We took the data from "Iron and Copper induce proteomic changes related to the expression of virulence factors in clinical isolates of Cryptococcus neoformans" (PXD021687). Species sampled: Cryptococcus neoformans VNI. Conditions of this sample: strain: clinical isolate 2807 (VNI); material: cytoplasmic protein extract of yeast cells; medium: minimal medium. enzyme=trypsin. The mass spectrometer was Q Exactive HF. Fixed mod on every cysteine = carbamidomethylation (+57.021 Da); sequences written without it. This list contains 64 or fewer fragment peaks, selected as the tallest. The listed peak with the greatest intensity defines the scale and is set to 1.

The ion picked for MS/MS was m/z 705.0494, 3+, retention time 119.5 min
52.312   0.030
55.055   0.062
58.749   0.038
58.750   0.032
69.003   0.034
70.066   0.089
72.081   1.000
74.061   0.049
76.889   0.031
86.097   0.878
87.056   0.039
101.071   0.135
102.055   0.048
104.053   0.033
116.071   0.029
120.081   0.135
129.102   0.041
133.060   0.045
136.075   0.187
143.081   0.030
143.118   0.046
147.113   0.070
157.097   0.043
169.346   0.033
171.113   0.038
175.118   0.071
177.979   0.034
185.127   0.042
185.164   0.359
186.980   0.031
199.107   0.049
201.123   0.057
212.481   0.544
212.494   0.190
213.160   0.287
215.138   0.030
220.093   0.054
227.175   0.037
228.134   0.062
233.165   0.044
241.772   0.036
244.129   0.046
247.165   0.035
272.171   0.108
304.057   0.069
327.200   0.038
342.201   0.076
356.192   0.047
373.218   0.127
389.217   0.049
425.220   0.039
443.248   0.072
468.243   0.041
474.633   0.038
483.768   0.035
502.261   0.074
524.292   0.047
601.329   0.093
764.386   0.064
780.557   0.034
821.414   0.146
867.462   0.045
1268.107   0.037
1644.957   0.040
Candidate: VIETPPMVVVGAVGYVETPR (prob. 0.99)
Error: -1.2 ppm
Share of listed intensity explained: 65%
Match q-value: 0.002
From protein: Large subunit ribosomal protein L3 (CNAG_01884, J9VXE8)
Precursor neutral mass: 2112.126 Da
Termini: one end was not made by the enzyme
Stretches of unproven order: V1-I2, P5-V8, V9-V13
Identified fragments: 70.066 imm(P), 72.081 imm(V), 74.061 imm(T), 86.097 imm(L/I), 102.055 imm(E), 104.053 imm(M), 129.102 int VG-CO, 136.075 imm(Y), 143.118 int AV-CO, 157.097 int VG, 171.113 int AV, 175.118 y1, 185.164 a2, 199.107 int TP, 213.160 b2, 228.134 int VGA, 272.171 y2, 327.200 int VVGA, 342.201 b3, 356.192 y3-NH3, 373.218 y3, 425.220 int PPMV, 443.248 b4, 502.261 y4, 524.292 int PPMVV, 601.329 y5, 764.386 y6, 821.414 y7, 867.462 b8